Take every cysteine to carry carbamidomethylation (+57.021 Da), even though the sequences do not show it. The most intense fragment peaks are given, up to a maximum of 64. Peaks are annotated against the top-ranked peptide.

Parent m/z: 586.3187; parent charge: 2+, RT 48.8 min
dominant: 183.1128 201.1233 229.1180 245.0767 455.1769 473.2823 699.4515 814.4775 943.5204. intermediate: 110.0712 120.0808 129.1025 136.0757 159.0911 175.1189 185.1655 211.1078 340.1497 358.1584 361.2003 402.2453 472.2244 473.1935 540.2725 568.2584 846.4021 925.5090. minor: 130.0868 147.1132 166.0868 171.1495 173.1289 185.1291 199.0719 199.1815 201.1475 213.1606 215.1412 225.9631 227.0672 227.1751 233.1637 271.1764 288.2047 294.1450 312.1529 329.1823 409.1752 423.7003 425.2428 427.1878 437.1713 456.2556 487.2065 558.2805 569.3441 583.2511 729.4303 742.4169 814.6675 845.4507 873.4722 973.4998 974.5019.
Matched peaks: y1 +R (175.1189), y2 +L (288.2047), y3 +N (402.2453), y4 +A (473.2823), y6 +LI (699.4515), y7 +D (814.4775), y8 +E (943.5204), b2 +EV (229.1180), b3 +E (358.1584), y2-NH3 (271.1764), y4-NH3 (456.2556), y5-NH3 (569.3441), y8-H2O (925.5090), b2-H2O (211.1078), b3-H2O (340.1497), b4-H2O (455.1769), b5-H2O (568.2584), a2 (201.1233), int IA (185.1291), int LI-CO (199.1815), int ED-H2O (227.0672), int LI (227.1751), int ED (245.0767)
Likeliest peptide: EVEDLIANLR
Certainty: 0.99
Theoretical neutral mass: 1170.6245 Da
Precursor error: -1.4 ppm
Matched intensity: 71%

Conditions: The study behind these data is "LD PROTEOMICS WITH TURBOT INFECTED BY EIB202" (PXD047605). Sample: Scophthalmus maximus. Sample conditions: material: liver lipid droplets; time: 48 hours post-injection; treatment: PBS injection (control). Enzyme: trypsin. Spectra from Q Exactive HF, fragmentation method HCD.